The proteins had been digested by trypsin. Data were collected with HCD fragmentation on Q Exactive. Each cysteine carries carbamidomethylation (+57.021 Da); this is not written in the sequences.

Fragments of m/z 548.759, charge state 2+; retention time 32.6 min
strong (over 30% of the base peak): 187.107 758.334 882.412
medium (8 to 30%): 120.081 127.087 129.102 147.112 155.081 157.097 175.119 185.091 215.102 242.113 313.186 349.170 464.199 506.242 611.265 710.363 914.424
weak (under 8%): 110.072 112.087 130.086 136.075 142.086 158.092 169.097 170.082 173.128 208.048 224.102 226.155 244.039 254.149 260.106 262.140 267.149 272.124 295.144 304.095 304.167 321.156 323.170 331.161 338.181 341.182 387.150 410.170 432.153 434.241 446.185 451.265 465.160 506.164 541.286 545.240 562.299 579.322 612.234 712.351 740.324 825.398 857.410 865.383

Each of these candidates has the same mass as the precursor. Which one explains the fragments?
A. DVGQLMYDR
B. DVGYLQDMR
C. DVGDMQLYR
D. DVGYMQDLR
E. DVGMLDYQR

C. Series b and y, matched ions: 6 for A, 5 for B, 9 for C, 5 for D and 5 for E.

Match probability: 99%
Fragment ions: 187.107 a2 | 882.412 y7 | 710.363 y5 | 157.097 internal VG | 215.102 b2 | 175.119 y1 | 129.102 internal VG-CO | 579.322 y4 | 451.265 y3 | 338.181 y2 | 260.106 internal MQ | 136.075 immonium Y | 865.383 y7-NH3 | 321.156 y2-NH3 | 387.150 b4 | 562.299 y4-NH3 | 272.124 b3 | 434.241 y3-NH3 | 432.153 internal GDMQ | 158.092 y1-NH3 | 304.095 internal GDM | 112.087 immonium R-NH3